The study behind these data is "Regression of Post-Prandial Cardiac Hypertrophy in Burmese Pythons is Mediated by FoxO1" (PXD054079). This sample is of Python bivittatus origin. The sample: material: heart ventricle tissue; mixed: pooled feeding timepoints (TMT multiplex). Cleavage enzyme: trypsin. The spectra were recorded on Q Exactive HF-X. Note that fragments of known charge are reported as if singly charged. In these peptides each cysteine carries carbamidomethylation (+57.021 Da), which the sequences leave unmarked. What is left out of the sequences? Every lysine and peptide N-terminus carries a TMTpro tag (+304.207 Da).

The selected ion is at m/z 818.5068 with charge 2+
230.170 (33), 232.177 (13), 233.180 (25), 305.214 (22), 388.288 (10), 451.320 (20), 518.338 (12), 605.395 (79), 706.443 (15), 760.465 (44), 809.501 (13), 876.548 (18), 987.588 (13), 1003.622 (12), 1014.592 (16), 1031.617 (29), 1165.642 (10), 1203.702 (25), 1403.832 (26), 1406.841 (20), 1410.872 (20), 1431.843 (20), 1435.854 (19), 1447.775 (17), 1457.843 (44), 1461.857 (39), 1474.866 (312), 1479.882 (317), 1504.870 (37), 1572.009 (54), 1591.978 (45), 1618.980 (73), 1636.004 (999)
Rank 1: GRIEGLTPGK
Assignment confidence: probable
Molecular formula: C60[13C]14H128N16[15N]4O20
Calculated mass: 1634.9965 Da
Share of listed intensity explained: 53%
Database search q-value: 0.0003
Precursor neutral mass: 1634.999 Da
Order not shown by the fragments: G1-R2, I3-E4, G5-L6, P8-G9
What each peak is: 451.320 [y_1], 605.395 [y_3], 706.443 [y_4], 876.548 [y_6], 518.338 [b_2], 760.465 [b_4], 1031.617 [b_7], 987.588 [y_7-H2O], 1014.592 [b_7-NH3], 1003.622 [a_7], 809.501 [p-H2O++], 1636.004 [p], 305.214 [intact tag]